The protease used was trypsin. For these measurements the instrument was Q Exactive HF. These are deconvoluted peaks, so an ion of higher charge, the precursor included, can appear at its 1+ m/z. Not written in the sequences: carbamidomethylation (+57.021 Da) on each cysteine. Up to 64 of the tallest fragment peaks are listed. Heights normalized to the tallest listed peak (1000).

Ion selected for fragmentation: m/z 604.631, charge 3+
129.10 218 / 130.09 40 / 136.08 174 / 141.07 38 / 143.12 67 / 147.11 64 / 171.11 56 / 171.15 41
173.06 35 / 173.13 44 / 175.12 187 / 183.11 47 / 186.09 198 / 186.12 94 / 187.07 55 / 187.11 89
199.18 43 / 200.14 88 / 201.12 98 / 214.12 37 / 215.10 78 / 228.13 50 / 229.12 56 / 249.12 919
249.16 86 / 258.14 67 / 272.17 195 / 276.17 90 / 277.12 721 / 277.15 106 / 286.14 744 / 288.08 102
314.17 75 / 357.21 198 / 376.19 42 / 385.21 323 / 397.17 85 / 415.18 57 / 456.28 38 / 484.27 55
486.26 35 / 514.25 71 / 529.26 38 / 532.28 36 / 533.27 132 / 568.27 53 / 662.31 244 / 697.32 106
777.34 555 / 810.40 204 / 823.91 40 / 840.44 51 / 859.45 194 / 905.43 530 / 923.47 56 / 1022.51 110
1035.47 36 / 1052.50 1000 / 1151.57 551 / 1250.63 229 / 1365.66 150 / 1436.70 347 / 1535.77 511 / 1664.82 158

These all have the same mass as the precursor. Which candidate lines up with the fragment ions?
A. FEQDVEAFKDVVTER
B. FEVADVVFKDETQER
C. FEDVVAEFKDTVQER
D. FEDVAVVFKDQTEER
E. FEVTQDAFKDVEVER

Answer: B

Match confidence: firm, 99%
What each peak is:
- 1052.50: y8
- 249.12: a2
- 286.14: internal VAD
- 277.12: b2
- 777.34: y6
- 1151.57: y9
- 905.43: y7
- 1535.77: y13
- 1436.70: y12
- 385.21: internal VADV
- 662.31: y5
- 1250.63: y10
- 175.12: y1
- 1664.82: y14
- 1365.66: y11
- 533.27: y4
- 201.12: internal EV-CO
- 276.17: internal FK
- 187.11: internal DV-CO
- 215.10: internal DV
- 314.17: internal DVV
- 143.12: internal VA-CO
- 415.18: internal EVAD
- 171.11: internal VA
- 229.12: internal EV
- 187.07: internal AD
- 376.19: b3
- 823.91: y14-H2O++
- 1035.47: y8-NH3